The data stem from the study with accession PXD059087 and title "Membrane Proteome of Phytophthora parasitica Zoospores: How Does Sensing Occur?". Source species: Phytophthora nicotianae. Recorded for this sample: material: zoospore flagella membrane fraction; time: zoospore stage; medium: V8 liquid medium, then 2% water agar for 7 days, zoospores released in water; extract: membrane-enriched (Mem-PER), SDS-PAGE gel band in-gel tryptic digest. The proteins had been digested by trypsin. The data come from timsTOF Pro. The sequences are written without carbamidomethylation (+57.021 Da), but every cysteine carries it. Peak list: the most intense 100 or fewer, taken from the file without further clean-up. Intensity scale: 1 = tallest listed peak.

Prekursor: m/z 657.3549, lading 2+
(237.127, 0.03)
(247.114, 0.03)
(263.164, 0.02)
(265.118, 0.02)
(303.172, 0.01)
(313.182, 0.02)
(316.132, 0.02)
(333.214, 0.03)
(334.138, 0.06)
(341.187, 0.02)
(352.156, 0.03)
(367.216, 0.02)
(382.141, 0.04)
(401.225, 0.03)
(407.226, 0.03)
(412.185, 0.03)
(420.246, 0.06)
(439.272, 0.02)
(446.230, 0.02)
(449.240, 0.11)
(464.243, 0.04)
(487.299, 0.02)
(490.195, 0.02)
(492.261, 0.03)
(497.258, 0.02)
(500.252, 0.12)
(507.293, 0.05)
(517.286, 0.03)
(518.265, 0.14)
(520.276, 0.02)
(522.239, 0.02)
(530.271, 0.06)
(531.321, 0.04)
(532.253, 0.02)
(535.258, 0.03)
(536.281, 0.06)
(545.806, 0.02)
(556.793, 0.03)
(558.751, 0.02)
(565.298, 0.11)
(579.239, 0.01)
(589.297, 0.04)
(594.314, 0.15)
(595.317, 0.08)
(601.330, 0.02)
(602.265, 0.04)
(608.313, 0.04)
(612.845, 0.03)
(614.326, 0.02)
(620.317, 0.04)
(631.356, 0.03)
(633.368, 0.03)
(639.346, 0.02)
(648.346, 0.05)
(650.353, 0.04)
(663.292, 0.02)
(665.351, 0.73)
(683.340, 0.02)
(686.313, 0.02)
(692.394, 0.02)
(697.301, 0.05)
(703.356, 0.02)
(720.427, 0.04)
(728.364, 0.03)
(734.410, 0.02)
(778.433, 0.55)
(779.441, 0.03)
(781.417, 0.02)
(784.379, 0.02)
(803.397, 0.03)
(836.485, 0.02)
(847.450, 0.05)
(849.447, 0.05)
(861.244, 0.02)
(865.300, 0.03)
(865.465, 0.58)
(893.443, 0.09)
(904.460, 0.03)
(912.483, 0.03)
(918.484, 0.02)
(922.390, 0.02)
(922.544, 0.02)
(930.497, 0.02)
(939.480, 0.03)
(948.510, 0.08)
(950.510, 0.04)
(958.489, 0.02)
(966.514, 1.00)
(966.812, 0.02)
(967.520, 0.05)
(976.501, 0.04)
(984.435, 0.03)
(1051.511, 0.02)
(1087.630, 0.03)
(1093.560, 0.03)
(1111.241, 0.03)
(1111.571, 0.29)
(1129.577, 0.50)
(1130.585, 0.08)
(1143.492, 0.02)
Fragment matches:
333.214	y3 +SVK
420.246	y4 +S
594.314	y6 +SS
665.351	y7 +A
778.433	y8 +L
865.465	y9 +S
966.514	y10 +T
1129.577	y11 +Y
565.298	y11^2
449.240	b4
847.450	y9-H2O
948.510	y10-H2O
1111.571	y11-H2O
518.265	b5-H2O
648.346	p-H2O^2
265.118	internal YT
595.317	y6 13C
779.441	y8 13C
967.520	y10 13C
1130.585	y11 13C
ID: AIYTSLASSSSVK
Match confidence: almost certain, 99%
Modified residues: none; Calculated monoisotopic mass: 1312.6874 Da; Precursor mass error: +5.9 ppm; Share of listed intensity explained: 66%; Cleavages seen: 8 of 12; Observed mass: 1312.695 Da; Residues the ladder does not order: A1-I2, S11-K13